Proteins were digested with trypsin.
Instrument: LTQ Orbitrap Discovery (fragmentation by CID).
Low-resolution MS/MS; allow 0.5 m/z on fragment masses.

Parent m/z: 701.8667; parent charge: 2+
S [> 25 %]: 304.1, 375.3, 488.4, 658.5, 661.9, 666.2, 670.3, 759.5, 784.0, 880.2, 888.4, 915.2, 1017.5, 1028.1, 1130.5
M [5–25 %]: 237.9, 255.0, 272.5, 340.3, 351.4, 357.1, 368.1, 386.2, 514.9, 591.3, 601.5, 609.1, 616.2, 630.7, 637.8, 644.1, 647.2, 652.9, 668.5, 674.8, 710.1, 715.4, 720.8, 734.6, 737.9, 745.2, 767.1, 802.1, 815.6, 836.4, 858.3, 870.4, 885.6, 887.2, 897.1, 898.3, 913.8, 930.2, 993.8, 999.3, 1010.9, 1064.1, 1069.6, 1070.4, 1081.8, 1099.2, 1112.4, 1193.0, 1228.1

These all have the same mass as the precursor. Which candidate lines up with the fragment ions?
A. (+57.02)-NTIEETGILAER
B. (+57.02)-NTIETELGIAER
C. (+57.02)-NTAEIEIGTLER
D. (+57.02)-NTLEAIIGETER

Option: A; peptide: (+57.02)-NTIEETGILAER. Compare the matched b and y ions: 19 for A, 16 for B, 8 for C and 10 for D.

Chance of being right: 90%
Fragment assignments:
- b2-H2O, 255.0
- y2, 304.1
- y3-H2O, 357.1
- b3-H2O, 368.1
- y3, 375.3
- b3, 386.2
- y4, 488.4
- y5, 601.5
- a5 or y11^2, 616.2
- b5, 644.1
- y6, 658.5
- b6, 745.2
- y7, 759.5
- y8-H2O, 870.4
- y8, 888.4
- b8-NH3, 898.3
- b8, 915.2
- y9, 1017.5
- y10-H2O, 1112.4
- y10, 1130.5